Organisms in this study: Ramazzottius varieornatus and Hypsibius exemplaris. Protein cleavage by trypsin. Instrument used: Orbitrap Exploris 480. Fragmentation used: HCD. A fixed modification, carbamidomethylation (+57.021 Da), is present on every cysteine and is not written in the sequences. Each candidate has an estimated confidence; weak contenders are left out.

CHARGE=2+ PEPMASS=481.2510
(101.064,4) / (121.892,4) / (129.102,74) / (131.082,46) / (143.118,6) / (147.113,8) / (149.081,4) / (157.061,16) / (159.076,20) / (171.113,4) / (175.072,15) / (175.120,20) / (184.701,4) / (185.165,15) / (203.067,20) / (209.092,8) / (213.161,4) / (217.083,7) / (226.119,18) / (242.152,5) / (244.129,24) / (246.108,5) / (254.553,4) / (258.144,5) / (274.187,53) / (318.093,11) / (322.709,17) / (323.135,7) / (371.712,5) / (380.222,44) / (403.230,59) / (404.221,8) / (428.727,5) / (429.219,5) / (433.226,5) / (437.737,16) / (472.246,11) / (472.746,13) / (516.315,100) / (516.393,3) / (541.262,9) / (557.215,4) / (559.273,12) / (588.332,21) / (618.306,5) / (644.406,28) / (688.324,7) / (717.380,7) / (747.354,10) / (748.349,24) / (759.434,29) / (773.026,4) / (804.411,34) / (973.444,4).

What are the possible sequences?
1) SDDKIEVR [confident]

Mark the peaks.
a2	175.072
y1	175.120
b2	203.067
int. DK	244.129
y2	274.187
b3	318.093
y5 2+	322.709
y6-NH3 2+	371.712
y6 2+	380.222
y3	403.230
y7-H2O 2+	428.727
y7-NH3 2+	429.219
y7 2+	437.737
prec-H2O 2+	472.246
prec-NH3 2+	472.746
y4	516.315
b5-H2O	541.262
b5	559.273
y5	644.406
b6	688.324
y6	759.434

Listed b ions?
b2, b3, b5 and b6.

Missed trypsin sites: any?
1, namely after K4.